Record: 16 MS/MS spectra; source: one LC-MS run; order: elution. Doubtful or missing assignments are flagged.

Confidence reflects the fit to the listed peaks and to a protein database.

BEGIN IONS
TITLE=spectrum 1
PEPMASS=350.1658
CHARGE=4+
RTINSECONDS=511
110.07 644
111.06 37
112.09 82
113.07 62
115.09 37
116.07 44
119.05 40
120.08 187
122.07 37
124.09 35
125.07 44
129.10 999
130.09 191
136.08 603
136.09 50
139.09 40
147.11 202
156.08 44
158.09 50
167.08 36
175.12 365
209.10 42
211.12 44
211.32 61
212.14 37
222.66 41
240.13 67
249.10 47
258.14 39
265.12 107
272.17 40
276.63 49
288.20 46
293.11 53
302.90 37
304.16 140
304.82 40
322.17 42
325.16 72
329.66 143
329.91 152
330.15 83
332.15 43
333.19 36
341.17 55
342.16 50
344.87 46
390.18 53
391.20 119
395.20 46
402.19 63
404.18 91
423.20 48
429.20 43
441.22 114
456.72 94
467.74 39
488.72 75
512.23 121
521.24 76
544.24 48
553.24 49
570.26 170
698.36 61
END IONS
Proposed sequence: KYEMM[+15.9949]KEHER picked at isotope +1
Match probability: 0.95
Monoisotopic mass: 1395.6275 Da; Matched intensity: 44%; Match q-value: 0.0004; Neutral mass: 1396.634 Da (M+1 peak)
Fragment matches:
m/z 110.07: imm H
m/z 112.09: imm R-NH3
m/z 136.08: imm Y
m/z 158.09: y1-NH3
m/z 175.12: y1
m/z 276.63: b4²⁺
m/z 304.16: y2
m/z 341.17: y5-NH3²⁺
m/z 391.20: y6-CH4SO²⁺
m/z 395.20: internal KEH
m/z 404.18: b3-NH3
m/z 423.20: y6²⁺
m/z 441.22: y3
m/z 456.72: y7-CH4SO²⁺
m/z 488.72: y7²⁺
m/z 521.24: y8-CH4SO²⁺
m/z 544.24: y8-H2O²⁺
m/z 553.24: y8²⁺
m/z 570.26: y4
m/z 698.36: y5

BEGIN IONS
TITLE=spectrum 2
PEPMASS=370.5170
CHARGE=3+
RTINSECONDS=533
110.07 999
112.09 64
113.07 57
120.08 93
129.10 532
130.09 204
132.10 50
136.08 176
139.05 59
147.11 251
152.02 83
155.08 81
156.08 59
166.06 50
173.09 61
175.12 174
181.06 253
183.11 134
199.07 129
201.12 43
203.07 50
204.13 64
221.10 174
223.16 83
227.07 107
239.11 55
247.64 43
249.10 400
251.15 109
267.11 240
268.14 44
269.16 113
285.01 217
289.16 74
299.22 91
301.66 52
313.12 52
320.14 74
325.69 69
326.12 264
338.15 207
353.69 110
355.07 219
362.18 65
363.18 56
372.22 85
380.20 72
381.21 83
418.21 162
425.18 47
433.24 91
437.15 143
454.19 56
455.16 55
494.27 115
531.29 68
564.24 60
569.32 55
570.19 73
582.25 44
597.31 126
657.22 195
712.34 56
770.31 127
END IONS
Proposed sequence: EDSQRPGAHL
Match probability: 0.75
Alternative assignments: something unlisted (prob. 0.25)
Neutral mass: 1108.529 Da
Fragment matches:
m/z 110.07: imm H
m/z 112.09: imm R-NH3
m/z 132.10: y1
m/z 227.07: b2-H2O
m/z 247.64: y5²⁺
m/z 251.15: y2-H2O
m/z 269.16: y2
m/z 289.16: y8³⁺
m/z 325.69: y6²⁺
m/z 363.18: internal PGAH
m/z 381.21: y7-NH3²⁺
m/z 433.24: y8²⁺
m/z 494.27: y5

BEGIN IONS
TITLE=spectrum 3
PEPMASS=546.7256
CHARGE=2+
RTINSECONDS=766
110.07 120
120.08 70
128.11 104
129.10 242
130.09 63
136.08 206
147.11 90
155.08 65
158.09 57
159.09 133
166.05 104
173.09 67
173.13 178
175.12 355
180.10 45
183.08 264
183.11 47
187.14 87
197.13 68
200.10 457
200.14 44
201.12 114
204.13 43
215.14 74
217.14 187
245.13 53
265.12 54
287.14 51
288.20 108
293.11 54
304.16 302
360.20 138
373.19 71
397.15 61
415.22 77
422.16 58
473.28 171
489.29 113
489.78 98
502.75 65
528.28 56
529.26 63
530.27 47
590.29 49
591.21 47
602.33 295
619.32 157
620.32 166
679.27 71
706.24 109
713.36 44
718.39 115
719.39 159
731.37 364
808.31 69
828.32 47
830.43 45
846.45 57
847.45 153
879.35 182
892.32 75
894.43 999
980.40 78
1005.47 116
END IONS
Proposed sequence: VTWDGHSGSM[+15.9949]
Match probability: 0.55
Alternative assignments: something unlisted (prob. 0.45)
Neutral mass: 1091.437 Da
Fragment matches:
m/z 110.07: imm H
m/z 159.09: imm W
m/z 166.05: y1
m/z 173.13: a2
m/z 183.11: b2-H2O
m/z 201.12: b2
m/z 591.21: y6
m/z 706.24: y7
m/z 828.32: y8-CH4SO
m/z 892.32: y8

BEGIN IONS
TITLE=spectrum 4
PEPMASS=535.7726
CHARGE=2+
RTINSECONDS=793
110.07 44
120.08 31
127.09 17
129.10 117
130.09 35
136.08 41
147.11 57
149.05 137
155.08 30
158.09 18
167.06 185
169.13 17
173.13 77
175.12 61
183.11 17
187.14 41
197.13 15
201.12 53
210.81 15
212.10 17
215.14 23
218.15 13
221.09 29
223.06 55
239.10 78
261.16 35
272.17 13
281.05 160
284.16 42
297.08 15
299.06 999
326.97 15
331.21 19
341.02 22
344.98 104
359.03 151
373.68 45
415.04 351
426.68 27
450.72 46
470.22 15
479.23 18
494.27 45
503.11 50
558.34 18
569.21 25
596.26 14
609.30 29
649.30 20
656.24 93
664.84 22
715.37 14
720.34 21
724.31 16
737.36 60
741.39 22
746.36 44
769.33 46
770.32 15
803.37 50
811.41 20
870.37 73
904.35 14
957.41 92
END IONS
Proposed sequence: LGPGPGGDMAAK
Match probability: 0.90
Monoisotopic mass: 1069.5226 Da; Matched intensity: 12%; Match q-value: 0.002; Neutral mass: 1069.531 Da
Fragment matches:
m/z 129.10: y1-H2O
m/z 130.09: y1-NH3
m/z 147.11: y1
m/z 201.12: y2-NH3
m/z 218.15: y2
m/z 373.68: y8²⁺
m/z 450.72: y10²⁺
m/z 470.22: y11-H2O²⁺
m/z 479.23: y11²⁺
m/z 649.30: y7
m/z 746.36: y8
m/z 803.37: y9

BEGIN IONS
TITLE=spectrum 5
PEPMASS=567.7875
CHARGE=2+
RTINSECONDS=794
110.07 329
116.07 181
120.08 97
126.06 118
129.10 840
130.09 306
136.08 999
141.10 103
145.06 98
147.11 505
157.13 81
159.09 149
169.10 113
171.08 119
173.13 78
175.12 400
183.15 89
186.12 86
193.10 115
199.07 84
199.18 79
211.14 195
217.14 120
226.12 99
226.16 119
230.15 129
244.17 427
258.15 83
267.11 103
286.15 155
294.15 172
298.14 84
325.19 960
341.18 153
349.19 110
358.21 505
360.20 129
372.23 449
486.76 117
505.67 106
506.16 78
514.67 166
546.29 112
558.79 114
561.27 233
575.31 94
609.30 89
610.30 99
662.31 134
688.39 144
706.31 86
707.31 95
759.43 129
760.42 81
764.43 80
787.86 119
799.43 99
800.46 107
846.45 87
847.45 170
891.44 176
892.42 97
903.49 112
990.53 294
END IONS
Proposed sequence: GSSGSALEEGIK
Match probability: 0.99
Monoisotopic mass: 1133.5564 Da; Matched intensity: 23%; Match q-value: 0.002; Neutral mass: 1133.560 Da
Fragment matches:
m/z 129.10: y1-H2O
m/z 130.09: y1-NH3
m/z 145.06: b2
m/z 147.11: y1
m/z 486.76: y10-H2O²⁺
m/z 558.79: precursor-H2O²⁺
m/z 575.31: y5
m/z 688.39: y6
m/z 759.43: y7
m/z 846.45: y8
m/z 903.49: y9
m/z 990.53: y10

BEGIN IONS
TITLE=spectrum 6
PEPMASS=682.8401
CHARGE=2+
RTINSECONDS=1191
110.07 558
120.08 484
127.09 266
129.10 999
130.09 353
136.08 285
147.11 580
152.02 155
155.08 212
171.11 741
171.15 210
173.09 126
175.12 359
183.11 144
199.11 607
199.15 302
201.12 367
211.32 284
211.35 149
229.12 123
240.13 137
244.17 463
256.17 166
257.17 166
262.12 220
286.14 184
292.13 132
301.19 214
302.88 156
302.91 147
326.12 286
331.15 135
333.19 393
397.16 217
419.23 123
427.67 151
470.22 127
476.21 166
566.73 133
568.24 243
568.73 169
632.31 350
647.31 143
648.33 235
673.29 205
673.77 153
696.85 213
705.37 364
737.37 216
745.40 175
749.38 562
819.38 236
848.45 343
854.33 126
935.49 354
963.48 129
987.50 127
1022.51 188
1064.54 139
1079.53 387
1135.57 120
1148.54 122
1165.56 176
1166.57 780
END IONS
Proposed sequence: [+26.0157]-TASGSSVTSLDGTR
Match probability: 0.75
Alternative assignments: something unlisted (prob. 0.25)
Neutral mass: 1363.666 Da
Fragment matches:
m/z 171.11: a2
m/z 175.12: y1
m/z 199.11: b2
m/z 286.14: b3
m/z 333.19: y3
m/z 648.33: y6
m/z 749.38: y7
m/z 848.45: y8
m/z 935.49: y9
m/z 1022.51: y10
m/z 1079.53: y11
m/z 1148.54: y12-H2O
m/z 1166.57: y12

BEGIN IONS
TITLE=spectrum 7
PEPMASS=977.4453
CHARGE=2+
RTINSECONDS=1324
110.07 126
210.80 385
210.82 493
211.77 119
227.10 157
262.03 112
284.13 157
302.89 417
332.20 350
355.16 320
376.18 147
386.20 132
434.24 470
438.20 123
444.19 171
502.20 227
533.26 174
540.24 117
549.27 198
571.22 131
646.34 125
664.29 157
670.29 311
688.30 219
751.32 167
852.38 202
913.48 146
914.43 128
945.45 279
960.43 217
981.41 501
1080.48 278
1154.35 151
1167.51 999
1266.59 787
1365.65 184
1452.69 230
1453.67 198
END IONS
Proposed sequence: PEGAM[+15.9949]SVVSVETSDDGTTR
Match probability: 0.99
Monoisotopic mass: 1952.8633 Da; Matched intensity: 62%; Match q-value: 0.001; Neutral mass: 1952.876 Da
Fragment matches:
m/z 227.10: b2
m/z 284.13: b3
m/z 355.16: b4
m/z 434.24: y4
m/z 438.20: b5-CH4SO
m/z 502.20: b5
m/z 549.27: y5
m/z 571.22: b6-H2O
m/z 664.29: y6
m/z 670.29: b7-H2O
m/z 688.30: b7
m/z 751.32: y7
m/z 852.38: y8
m/z 945.45: precursor-CH4SO²⁺
m/z 981.41: y9
m/z 1080.48: y10
m/z 1167.51: y11
m/z 1266.59: y12
m/z 1365.65: y13
m/z 1452.69: y14

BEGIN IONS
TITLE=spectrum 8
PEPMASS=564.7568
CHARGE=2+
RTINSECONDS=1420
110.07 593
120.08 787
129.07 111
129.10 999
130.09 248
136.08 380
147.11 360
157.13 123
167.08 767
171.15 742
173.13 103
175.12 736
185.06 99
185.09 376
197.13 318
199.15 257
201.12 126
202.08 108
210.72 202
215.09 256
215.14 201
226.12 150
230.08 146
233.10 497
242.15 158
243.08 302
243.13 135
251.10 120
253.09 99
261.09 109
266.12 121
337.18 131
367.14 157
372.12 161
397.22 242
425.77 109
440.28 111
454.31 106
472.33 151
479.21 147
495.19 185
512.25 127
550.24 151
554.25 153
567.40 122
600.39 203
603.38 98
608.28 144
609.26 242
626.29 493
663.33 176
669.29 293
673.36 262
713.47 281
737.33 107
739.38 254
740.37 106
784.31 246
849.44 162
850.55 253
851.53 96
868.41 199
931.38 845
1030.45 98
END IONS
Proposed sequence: EMEINDHQL
Match probability: 0.99
Monoisotopic mass: 1127.4917 Da; Matched intensity: 24%; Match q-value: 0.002; Neutral mass: 1127.499 Da
Fragment matches:
m/z 110.07: imm H
m/z 233.10: a2
m/z 242.15: y2-H2O
m/z 243.08: b2-H2O
m/z 243.13: y2-NH3
m/z 261.09: b2
m/z 367.14: internal NDH
m/z 372.12: b3-H2O
m/z 397.22: y3
m/z 495.19: internal NDHQ
m/z 512.25: y4
m/z 608.28: y5-H2O
m/z 609.26: y5-NH3
m/z 626.29: y5
m/z 739.38: y6
m/z 868.41: y7

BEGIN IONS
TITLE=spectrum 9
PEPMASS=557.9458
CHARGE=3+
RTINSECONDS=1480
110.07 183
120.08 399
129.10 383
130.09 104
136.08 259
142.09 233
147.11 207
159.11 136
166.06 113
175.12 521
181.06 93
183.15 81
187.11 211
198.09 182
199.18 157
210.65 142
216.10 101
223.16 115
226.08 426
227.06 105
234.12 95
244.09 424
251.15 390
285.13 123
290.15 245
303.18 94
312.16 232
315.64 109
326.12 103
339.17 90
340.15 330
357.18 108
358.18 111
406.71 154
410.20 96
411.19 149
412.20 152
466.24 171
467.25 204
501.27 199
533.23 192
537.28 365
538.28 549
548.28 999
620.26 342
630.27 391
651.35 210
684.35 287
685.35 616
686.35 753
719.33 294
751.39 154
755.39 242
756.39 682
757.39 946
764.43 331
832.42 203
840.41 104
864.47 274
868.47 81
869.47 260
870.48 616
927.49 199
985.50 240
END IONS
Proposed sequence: FHPTM[+15.9949]PLIVSGADDR
Match probability: 0.99
Monoisotopic mass: 1670.8086 Da; Matched intensity: 24%; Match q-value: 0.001; Neutral mass: 1670.816 Da
Fragment matches:
m/z 110.07: imm H
m/z 120.08: imm F
m/z 175.12: y1
m/z 198.09: internal SGA-H2O
m/z 216.10: internal SGA
m/z 244.09: internal GAD
m/z 285.13: b2
m/z 290.15: y2
m/z 315.64: b5²⁺
m/z 358.18: internal M[+15.9949]PL
m/z 533.23: y5
m/z 620.26: y6
m/z 630.27: b5
m/z 719.33: y7
m/z 832.42: y8
m/z 840.41: b7
m/z 927.49: y9-H2O

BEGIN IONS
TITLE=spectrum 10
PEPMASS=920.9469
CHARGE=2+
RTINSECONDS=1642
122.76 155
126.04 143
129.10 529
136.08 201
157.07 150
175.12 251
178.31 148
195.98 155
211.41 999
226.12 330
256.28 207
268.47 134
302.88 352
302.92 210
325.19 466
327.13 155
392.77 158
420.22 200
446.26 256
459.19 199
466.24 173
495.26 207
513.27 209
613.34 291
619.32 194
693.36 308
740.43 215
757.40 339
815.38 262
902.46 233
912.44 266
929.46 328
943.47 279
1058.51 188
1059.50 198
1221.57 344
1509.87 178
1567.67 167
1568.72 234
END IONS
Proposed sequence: SGKFQAYDWGSPVQNR picked at isotope +1
Match probability: 0.90
Monoisotopic mass: 1838.8700 Da; Matched intensity: 28%; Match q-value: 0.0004; Neutral mass: 1839.879 Da (M+1 peak)
Fragment matches:
m/z 136.08: imm Y
m/z 175.12: y1
m/z 325.19: internal PVQ
m/z 420.22: b4
m/z 613.34: y5
m/z 619.32: b6
m/z 757.40: y7
m/z 943.47: y8
m/z 1058.51: y9
m/z 1221.57: y10

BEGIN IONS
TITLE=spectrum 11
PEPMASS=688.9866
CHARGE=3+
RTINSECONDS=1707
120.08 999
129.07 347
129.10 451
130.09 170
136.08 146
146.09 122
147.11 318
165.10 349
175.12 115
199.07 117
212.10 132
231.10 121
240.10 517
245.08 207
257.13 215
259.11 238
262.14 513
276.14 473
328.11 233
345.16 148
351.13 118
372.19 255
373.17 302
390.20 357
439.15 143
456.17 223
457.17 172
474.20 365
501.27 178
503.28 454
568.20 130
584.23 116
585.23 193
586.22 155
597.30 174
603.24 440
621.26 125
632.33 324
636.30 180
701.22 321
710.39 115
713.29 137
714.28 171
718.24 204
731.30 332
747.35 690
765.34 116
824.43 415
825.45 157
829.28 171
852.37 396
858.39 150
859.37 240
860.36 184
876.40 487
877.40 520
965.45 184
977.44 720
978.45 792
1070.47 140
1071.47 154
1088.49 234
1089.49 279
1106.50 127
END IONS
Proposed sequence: EEKAEGKEGEEATAEAEEK picked at isotope +1
Match probability: 0.55
Alternative assignments: something unlisted (prob. 0.45)
Neutral mass: 2063.938 Da (M+1 peak)
Fragment matches:
m/z 129.10: y1-H2O
m/z 130.09: y1-NH3
m/z 147.11: y1
m/z 231.10: a2
m/z 977.44: y9
m/z 978.45: y9 M+1
m/z 1070.47: b10-NH3
m/z 1071.47: b10-NH3 M+1
m/z 1088.49: y10-H2O
m/z 1089.49: y10-H2O M+1
m/z 1106.50: y10

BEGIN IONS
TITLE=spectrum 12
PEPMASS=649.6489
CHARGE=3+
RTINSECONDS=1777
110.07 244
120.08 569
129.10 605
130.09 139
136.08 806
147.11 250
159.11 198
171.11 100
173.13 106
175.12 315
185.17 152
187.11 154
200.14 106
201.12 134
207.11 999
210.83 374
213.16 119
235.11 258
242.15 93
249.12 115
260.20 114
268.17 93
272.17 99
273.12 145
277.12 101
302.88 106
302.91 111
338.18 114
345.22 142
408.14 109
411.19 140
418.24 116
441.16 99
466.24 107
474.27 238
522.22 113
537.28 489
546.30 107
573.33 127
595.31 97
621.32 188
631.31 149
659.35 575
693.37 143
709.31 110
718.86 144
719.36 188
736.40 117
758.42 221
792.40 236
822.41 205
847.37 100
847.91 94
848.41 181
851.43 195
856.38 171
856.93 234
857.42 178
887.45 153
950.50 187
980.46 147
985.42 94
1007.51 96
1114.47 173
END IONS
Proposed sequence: SFEFTEQQKEFQATAR
Match probability: 0.99
Monoisotopic mass: 1945.9170 Da; Matched intensity: 31%; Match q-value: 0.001; Neutral mass: 1945.925 Da
Fragment matches:
m/z 120.08: imm F
m/z 175.12: y1
m/z 207.11: a2
m/z 235.11: b2
m/z 338.18: y6-H2O²⁺
m/z 418.24: y4
m/z 546.30: y5
m/z 595.31: y10-NH3²⁺
m/z 693.37: y6
m/z 718.86: y12²⁺
m/z 719.36: y12²⁺ M+1
m/z 792.40: y13²⁺
m/z 822.41: y7
m/z 847.91: y14-H2O²⁺
m/z 848.41: y14-NH3²⁺
m/z 950.50: y8

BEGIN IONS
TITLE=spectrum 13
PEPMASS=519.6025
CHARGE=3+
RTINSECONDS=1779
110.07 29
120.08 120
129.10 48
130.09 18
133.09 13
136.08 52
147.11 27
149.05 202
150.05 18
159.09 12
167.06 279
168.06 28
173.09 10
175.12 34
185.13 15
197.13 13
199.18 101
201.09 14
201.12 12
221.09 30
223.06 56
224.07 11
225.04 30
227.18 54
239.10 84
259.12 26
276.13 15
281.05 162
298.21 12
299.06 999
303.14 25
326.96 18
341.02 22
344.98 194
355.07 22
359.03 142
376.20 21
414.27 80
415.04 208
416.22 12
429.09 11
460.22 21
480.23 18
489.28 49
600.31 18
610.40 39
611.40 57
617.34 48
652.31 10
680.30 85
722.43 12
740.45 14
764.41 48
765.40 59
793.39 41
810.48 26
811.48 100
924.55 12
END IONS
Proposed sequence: RSTDYGIFQINSR
Match probability: 0.90
Monoisotopic mass: 1555.7743 Da; Matched intensity: 14%; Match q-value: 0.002; Neutral mass: 1555.786 Da
Fragment matches:
m/z 120.08: imm F
m/z 136.08: imm Y
m/z 175.12: y1
m/z 376.20: y3
m/z 460.22: b4
m/z 489.28: y4
m/z 600.31: y5-NH3
m/z 617.34: y5
m/z 652.31: a6
m/z 680.30: b6
m/z 764.41: y6
m/z 793.39: b7

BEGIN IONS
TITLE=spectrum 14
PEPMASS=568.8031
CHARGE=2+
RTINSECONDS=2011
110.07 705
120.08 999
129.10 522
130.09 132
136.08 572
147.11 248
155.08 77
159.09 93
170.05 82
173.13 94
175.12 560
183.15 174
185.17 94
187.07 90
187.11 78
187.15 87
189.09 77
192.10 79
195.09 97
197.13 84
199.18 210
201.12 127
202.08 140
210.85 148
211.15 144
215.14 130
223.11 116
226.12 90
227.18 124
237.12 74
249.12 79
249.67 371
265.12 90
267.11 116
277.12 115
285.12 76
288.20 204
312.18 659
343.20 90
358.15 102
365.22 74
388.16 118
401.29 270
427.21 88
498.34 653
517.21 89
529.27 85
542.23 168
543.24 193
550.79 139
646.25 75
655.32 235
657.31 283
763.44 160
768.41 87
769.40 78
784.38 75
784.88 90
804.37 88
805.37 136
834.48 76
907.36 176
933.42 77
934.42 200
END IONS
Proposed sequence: SNTAGLDIFAK
Match probability: 0.80
Alternative assignments: something unlisted (prob. 0.20)
Neutral mass: 1135.592 Da
Fragment matches:
m/z 120.08: imm F
m/z 129.10: y1-H2O
m/z 130.09: y1-NH3
m/z 147.11: y1
m/z 201.12: y2-NH3
m/z 202.08: b2
m/z 285.12: b3-H2O
m/z 365.22: y3
m/z 763.44: y7
m/z 834.48: y8

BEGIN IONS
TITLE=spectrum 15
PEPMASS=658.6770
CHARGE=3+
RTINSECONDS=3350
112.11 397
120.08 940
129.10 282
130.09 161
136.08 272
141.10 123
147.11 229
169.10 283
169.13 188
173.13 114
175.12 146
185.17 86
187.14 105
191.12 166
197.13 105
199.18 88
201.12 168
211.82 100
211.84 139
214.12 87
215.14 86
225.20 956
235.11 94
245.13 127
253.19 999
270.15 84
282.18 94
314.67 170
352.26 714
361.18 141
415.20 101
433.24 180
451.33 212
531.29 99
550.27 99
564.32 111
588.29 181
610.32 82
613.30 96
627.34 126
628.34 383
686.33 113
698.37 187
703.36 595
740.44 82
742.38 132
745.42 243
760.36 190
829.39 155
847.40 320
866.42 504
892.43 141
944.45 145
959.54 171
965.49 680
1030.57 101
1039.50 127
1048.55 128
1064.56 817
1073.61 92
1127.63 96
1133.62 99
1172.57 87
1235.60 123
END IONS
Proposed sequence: not identified
Neutral mass: 1973.009 Da

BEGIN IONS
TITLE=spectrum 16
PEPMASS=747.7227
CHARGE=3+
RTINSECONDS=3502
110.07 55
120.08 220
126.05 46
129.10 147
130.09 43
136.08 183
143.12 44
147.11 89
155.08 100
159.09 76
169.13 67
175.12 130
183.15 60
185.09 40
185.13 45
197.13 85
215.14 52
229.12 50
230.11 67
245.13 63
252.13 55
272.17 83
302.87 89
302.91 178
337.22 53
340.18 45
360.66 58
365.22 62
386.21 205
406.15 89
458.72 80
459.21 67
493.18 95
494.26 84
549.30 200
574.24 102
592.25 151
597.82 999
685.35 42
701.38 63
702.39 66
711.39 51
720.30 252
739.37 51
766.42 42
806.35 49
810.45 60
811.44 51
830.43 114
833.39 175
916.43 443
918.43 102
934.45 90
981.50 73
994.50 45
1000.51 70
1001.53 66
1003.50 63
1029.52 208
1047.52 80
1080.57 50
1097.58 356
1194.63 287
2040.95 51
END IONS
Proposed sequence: N[-17.0265]NGHSVQLTLPPGLEMALGPGR
Match probability: 0.35
Alternative assignments: NN[-17.0265]GHSVQLTLPPGLEMALGPGR (prob. 0.35); something unlisted (prob. 0.30)
These differ only in where the modification sits.
Neutral mass: 2240.146 Da
Fragment matches for the first candidate:
m/z 110.07: imm H
m/z 155.08: internal PG
m/z 175.12: y1
m/z 185.13: internal AL
m/z 197.13: internal LT-H2O
m/z 215.14: internal LT
m/z 252.13: internal PPG
m/z 360.66: b7²⁺
m/z 365.22: internal LPPG
m/z 386.21: y4
m/z 406.15: b4
m/z 458.72: b9-H2O²⁺
m/z 459.21: b9-NH3²⁺
m/z 493.18: b5
m/z 494.26: internal PPGLE
m/z 549.30: y11²⁺
m/z 574.24: b6-H2O
m/z 592.25: b6
m/z 597.82: y12²⁺
m/z 701.38: y7
m/z 720.30: b7
m/z 830.43: y8
m/z 833.39: b8
m/z 916.43: b9-H2O
m/z 934.45: b9
m/z 1029.52: b10-H2O
m/z 1047.52: b10
m/z 1080.57: y11-NH3
m/z 1097.58: y11
m/z 1194.63: y12

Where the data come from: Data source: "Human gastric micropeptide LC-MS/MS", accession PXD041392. This one is from Homo sapiens. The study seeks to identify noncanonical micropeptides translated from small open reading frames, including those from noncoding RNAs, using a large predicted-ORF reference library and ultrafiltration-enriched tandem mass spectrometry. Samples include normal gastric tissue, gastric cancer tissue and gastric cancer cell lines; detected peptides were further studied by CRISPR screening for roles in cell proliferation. For digestion, trypsin was used. Instrument: Orbitrap Fusion Lumos; fragmentation: HCD.